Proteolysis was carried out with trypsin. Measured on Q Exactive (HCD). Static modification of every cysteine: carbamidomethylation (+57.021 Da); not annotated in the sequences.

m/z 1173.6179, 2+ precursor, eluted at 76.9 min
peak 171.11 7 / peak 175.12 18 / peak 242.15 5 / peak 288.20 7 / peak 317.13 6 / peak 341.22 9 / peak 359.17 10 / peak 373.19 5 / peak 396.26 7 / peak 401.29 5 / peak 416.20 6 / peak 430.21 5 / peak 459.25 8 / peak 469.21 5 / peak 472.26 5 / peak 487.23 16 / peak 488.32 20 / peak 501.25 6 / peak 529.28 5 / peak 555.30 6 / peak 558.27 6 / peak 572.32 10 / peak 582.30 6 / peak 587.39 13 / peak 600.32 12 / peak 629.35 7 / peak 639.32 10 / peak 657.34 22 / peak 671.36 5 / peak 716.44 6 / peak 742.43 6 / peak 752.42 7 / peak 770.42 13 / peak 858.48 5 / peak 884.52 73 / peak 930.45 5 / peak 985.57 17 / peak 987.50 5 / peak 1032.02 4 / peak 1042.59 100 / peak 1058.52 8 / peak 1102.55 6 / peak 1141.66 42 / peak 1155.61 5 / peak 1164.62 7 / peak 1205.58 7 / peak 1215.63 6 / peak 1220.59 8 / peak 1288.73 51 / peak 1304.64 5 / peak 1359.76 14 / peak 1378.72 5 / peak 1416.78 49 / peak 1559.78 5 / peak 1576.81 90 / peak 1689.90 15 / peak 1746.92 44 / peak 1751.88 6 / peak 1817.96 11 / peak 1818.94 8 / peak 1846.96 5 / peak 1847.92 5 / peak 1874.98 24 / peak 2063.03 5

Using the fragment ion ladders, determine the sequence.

With a charge of 2+, the precursor at m/z 1173.6179 amounts to 2345.221 Da as a neutral molecule.

The y ladder begins at 19.018 (water plus a proton) and is read from the C-terminus:
y1 175.12: +156.10 = R
y2 288.20: +113.08 = L/I
y3 401.29: +113.09 = L/I
y4 488.32: +87.03 = S
y5 587.39: +99.07 = V
y6 716.44: +129.05 = E
y8 884.52: +168.08 = a gap that could be A + P
y9 985.57: +101.05 = T
y10 1042.59: +57.02 = G
y11 1141.66: +99.07 = V
y12 1288.73: +147.07 = F
y13 1359.76: +71.03 = A
y14 1416.78: +57.02 = G
y15 1576.81: +160.03 = C(+57.02)
y16 1689.90: +113.09 = L/I
y17 1746.92: +57.02 = G
y18 1817.96: +71.04 = A
y19 1874.98: +57.02 = G
y21 2063.03: +188.05 = a gap that could be G + M
Going from the last y ion to the whole peptide (MH+): 283.20 = residues left unassigned

b ladder, read from the N-terminal end, beginning with a proton (1.007):
b2 171.11: +170.10 = a gap that could be A + V, or G + L/I
b4 341.22: +170.11 = a gap that could be A + V, or G + L/I
b5 472.26: +131.04 = M
b6 529.28: +57.02 = G
b7 600.32: +71.04 = A
b8 657.34: +57.02 = G
b9 770.42: +113.08 = L/I
b10 930.45: +160.03 = C(+57.02)
b(n) 1058.52: +128.07 = a gap that could be Q, or A + G
b(n) 1205.58: +147.06 = F
b(n) 1304.64: +99.06 = V
b(n) 1559.78: +255.14 = residues left unassigned

b 171.11 plus y 2063.03 differs from the neutral mass plus two protons by 113.10 = L/I
b 341.22 plus y 2063.03 differs from the neutral mass plus two protons by 57.01 = G
b 1559.78 plus y 884.52 differs from the neutral mass plus two protons by 97.06 = P
b 1559.78 plus y 716.44 differs from the neutral mass plus two protons by 71.02 = A

That gives [gap 170.10]LGMGAGLCGAFVGTPAEVSLLR; these steps do not settle the rest. Mass does not tell L from I, so L stands for either.

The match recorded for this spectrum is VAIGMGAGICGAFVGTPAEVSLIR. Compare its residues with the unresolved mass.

VA weighs 170.106, for the gap of 170.10.
The peptide's calculated mass is 2345.224 Da.

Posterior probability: 0.99
Fragment matches: 175.12 is y1+ +R; 288.20 is y2+ +I; 401.29 is y3+ +L; 488.32 is y4+ +S; 587.39 is y5+ +V; 716.44 is y6+ +E; 884.52 is y8+ +PA; 985.57 is y9+ +T; 1042.59 is y10+ +G; 1141.66 is y11+ +V; 1288.73 is y12+ +F; 1359.76 is y13+ +A; 1416.78 is y14+ +G; 1576.81 is y15+ +C; 1689.90 is y16+ +I; 1746.92 is y17+ +G; 1817.96 is y18+ +A; 1874.98 is y19+ +G; 2063.03 is y21+ +GM; 1032.02 is y21++; 171.11 is b2+ +VA; 341.22 is b4+ +IG; 472.26 is b5+ +M; 529.28 is b6+ +G; 600.32 is b7+ +A; 657.34 is b8+ +G; 770.42 is b9+ +I; 930.45 is b10+ +C; 1058.52 is b12+ +GA; 1205.58 is b13+ +F; 1304.64 is b14+ +V; 1559.78 is b17+ +GTP; 582.30 is b7-H2O+; 639.32 is b8-H2O+; 752.42 is b9-H2O+; 572.32 is a7+; 742.43 is a9+; 1164.62 is precursor-H2O++; 242.15 is AIG internal; 317.13 is GMGA internal; 359.17 is IGMG internal; 373.19 is AIGM internal